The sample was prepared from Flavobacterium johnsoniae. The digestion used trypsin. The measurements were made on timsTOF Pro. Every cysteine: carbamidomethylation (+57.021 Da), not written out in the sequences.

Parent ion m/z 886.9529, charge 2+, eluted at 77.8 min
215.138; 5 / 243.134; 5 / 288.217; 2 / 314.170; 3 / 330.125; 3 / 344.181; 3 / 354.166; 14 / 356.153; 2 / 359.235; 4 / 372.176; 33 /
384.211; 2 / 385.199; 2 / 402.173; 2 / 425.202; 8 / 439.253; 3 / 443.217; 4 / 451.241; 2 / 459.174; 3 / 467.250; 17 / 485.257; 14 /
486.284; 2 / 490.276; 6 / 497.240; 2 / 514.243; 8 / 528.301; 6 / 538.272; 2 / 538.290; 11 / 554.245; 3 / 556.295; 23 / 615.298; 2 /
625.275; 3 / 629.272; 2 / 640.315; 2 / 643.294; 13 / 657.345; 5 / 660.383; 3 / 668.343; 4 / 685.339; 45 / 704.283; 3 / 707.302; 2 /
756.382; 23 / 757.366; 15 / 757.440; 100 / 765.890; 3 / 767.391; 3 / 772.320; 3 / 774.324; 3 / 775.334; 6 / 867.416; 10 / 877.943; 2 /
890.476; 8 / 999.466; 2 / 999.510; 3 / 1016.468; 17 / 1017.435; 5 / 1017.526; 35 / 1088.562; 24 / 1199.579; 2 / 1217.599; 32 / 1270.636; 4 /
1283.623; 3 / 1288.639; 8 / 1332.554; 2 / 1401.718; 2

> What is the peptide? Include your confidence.
EIELAEAEMPGLMALR [confident]

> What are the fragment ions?
* 215.138 = a2+
* 243.134 = b2+
* 314.170 = int(ELA)
* 344.181 = a3+
* 354.166 = b3-H2O+
* 359.235 = y3+
* 372.176 = b3+
* 467.250 = b4-H2O+
* 485.257 = b4+
* 490.276 = y4+
* 528.301 = a5+
* 538.290 = b5-H2O+
* 556.295 = b5+
* 657.345 = a6+
* 660.383 = y6+
* 685.339 = b6+
* 756.382 = b7+
* 757.366 = y14-NH3++
* 757.440 = y7+
* 765.890 = y14++
* 867.416 = b8-H2O+
* 877.943 = p-H2O++
* 999.510 = y9-H2O+
* 1016.468 = b9+
* 1017.526 = y9+
* 1088.562 = y10+
* 1199.579 = y11-H2O+
* 1217.599 = y11+
* 1270.636 = y12-H2O+
* 1283.623 = b12+
* 1288.639 = y12+
* 1401.718 = y13+

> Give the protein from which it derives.
Adenosylhomocysteinase (ahcY, A5FJK3), residues 25 to 40.

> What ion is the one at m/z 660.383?
Peak at m/z 660.383, assigned y6+: the last 6 residues (GLMALR), charge 1+.

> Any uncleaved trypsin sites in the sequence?
No.

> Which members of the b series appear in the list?
b2, b3, b4, b5, b6, b7, b9 and b12.